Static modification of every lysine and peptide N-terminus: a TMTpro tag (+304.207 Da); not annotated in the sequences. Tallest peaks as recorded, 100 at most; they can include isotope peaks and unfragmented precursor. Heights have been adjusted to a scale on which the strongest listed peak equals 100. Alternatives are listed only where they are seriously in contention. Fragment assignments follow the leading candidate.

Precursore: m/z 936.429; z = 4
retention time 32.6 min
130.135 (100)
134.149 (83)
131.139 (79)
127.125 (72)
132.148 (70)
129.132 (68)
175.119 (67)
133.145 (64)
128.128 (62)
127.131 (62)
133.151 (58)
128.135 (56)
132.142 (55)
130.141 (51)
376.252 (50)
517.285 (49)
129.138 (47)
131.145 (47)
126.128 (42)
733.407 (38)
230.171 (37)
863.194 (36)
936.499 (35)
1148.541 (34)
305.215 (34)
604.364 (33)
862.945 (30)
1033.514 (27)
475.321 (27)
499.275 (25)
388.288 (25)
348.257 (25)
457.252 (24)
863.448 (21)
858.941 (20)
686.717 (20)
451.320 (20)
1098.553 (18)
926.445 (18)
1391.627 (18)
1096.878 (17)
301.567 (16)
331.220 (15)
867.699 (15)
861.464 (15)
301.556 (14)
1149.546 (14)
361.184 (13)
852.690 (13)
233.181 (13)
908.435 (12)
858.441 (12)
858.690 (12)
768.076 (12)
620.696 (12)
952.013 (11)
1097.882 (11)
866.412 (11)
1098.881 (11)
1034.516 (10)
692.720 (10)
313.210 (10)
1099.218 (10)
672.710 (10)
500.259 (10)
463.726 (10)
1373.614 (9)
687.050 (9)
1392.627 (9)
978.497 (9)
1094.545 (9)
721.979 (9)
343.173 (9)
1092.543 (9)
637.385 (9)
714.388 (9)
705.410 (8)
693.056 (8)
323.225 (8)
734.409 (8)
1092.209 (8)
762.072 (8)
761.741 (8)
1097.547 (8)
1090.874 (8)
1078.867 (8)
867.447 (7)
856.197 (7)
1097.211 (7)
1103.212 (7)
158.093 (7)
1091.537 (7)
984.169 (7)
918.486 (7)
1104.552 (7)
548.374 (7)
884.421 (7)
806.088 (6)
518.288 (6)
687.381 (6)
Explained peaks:
  175.12 y(1) +R
  331.22 y(2) +R
  517.29 y(4) +GE
  376.25 b(1) +A
  475.32 b(2) +V
  604.36 b(3) +E
  733.41 b(4) +E
  861.46 b(5) +Q
  918.49 b(6) +G
  1033.51 b(7) +D
  1148.54 b(8) +D
  1391.63 b(10) +QD
  158.09 y(1)-NH3
  313.21 y(2)-H2O
  499.28 y(4)-H2O
  500.26 y(4)-NH3
  926.45 y(9)-H3PO4
  463.73 y(9)-H3PO4++
  1373.61 b(10)-H2O
  348.26 a(1)
  705.41 a(4)
  343.17 int. GER
  305.22 whole tag
  126.13 reporter ion
  127.13 reporter ion
  127.13 reporter ion
  128.13 reporter ion
  128.14 reporter ion
  129.13 reporter ion
  129.14 reporter ion
  130.14 reporter ion
  130.14 reporter ion
  131.14 reporter ion
  131.15 reporter ion
  132.14 reporter ion
  132.15 reporter ion
  133.15 reporter ion
  133.15 reporter ion
  134.15 reporter ion
  518.29 y(4) 13C
  734.41 b(4) 13C
  1034.52 b(7) 13C
  1149.55 b(8) 13C
  1392.63 b(10) 13C
Leading candidate: AVEEQGDDQDS(ph)EKS(ph)KPAGS(ph)DGERR
Assignment confidence: 0.95
Close rivals: none close
Molecular formula: C125[13C]21H242N37[15N]6O64P3
Monoisotopic mass: 3741.6743 Da
Backbone bonds with an ion: 12 of 23
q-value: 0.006
Order taken from the database: Q9-D10, S11-D20, G21-E22

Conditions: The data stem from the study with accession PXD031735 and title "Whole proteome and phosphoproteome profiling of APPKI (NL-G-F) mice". The biological source of the sample is Mus musculus. The sample: material: brain. The digestion used trypsin. The measurements used Q Exactive HF as the mass spectrometer and HCD for fragmentation.